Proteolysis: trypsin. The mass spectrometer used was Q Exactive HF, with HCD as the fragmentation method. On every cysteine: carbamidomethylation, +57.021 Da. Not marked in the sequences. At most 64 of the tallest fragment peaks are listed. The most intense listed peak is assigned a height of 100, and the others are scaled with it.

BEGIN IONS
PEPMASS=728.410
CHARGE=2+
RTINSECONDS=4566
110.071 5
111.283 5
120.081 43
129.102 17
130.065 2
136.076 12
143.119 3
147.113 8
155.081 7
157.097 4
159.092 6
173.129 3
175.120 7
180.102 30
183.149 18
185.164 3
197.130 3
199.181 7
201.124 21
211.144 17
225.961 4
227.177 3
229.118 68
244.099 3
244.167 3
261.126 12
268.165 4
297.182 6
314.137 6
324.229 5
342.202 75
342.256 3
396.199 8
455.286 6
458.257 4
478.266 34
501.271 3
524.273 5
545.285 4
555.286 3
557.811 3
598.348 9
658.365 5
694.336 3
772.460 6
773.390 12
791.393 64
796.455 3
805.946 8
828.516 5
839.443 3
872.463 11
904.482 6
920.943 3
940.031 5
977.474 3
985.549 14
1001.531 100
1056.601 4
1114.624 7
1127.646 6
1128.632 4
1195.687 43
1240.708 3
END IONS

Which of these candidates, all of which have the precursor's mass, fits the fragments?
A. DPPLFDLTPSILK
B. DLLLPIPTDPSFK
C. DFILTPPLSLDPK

B: DLLLPIPTDPSFK.

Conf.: secure, 99%
Explained peaks: 120.081 imm(F) | 129.102 y1-H2O | 147.113 y1 | 183.149 internal LP-CO | 199.181 internal LL-CO | 201.124 a2 | 211.144 internal LP | 227.177 internal LL | 229.118 b2 | 314.137 internal PTD | 324.229 internal LLP | 342.202 b3 | 396.199 y7^2 | 455.286 b4 | 478.266 y4 | 501.271 y9^2 | 524.273 internal PIPTD | 557.811 y10^2 | 694.336 y6 | 773.390 y7-H2O | 791.393 y7 | 904.482 y8 | 1001.531 y9 | 1114.624 y10